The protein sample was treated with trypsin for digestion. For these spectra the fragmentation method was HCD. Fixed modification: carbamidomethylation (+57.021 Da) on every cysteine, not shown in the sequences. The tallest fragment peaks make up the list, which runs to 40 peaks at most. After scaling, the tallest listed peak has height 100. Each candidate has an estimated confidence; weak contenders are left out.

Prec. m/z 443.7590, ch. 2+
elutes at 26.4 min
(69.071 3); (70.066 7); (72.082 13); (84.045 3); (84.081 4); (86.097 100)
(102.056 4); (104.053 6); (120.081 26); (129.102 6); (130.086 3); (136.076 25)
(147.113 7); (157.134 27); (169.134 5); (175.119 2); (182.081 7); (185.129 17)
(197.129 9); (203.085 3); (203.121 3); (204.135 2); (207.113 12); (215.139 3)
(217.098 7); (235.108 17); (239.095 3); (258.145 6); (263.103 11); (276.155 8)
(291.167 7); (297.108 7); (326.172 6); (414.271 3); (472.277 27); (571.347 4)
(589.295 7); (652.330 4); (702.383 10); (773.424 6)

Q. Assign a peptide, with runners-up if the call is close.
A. IAMVPVEK (confident, 99%)

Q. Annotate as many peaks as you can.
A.
70.066  immonium P
72.082  immonium V
84.045  immonium E-H2O
84.081  immonium K-NH3
86.097  immonium L/I
102.056  immonium E
104.053  immonium M
129.102  y1-H2O
130.086  y1-NH3
147.113  y1
157.134  a2
169.134  int. VP-CO
185.129  b2
197.129  int. VP
203.085  int. AM
258.145  y2-H2O
276.155  y2
326.172  int. PVE
472.277  y4
571.347  y5
702.383  y6
773.424  y7

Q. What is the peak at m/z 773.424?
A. Ion y7 is the peak at m/z 773.424: the last 7 residues (AMVPVEK), charge 1+.

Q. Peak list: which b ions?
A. b2.

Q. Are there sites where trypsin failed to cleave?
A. No site was missed.

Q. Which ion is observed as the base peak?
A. Peak m/z 86.097 -> immonium L/I: the immonium ion of leucine or isoleucine.